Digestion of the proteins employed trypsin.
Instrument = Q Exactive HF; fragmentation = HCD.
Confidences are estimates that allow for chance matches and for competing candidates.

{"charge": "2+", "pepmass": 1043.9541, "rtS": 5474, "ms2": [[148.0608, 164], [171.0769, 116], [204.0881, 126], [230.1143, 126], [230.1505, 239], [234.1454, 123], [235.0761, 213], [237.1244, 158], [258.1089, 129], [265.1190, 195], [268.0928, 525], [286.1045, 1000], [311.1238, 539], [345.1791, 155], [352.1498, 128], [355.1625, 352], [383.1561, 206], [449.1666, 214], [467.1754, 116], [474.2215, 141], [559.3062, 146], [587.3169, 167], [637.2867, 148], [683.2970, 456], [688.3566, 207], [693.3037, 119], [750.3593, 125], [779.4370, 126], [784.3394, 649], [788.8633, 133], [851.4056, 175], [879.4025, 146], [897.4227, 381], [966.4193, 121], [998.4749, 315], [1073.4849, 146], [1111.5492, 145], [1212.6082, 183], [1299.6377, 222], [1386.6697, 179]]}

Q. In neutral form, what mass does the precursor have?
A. The expression (m/z − 1.00728) × 2 evaluates to 2085.894 Da.

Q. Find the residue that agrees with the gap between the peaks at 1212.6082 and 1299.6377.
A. The gap is 87.0295, which matches serine (S), residue mass 87.0320.

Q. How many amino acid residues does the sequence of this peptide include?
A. 18 residues in total.

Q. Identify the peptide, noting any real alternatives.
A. DSTYSM(ox)SSTLTLTKDEYE (99%)

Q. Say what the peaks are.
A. 286.1045 [b3-H2O], 784.3394 [y6], 311.1238 [y2], 683.2970 [y5], 897.4227 [y7], 998.4749 [y8], 230.1505 [int. TK], 1299.6377 [y11], 449.1666 [b4-H2O], 235.0761 [int. SM(ox)], 265.1190 [int. TY], 1212.6082 [y10], 1386.6697 [y12], 148.0608 [y1], 237.1244 [int. TY-CO], 345.1791 [int. TKD], 879.4025 [y7-H2O], 1111.5492 [y9], 474.2215 [int. TKDE], 352.1498 [int. STY], 467.1754 [b4]

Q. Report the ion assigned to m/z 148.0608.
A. The peak at m/z 148.0608 belongs to y1, i.e. the last residue (E), charge 1+.

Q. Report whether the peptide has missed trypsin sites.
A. The peptide has 1, after K14.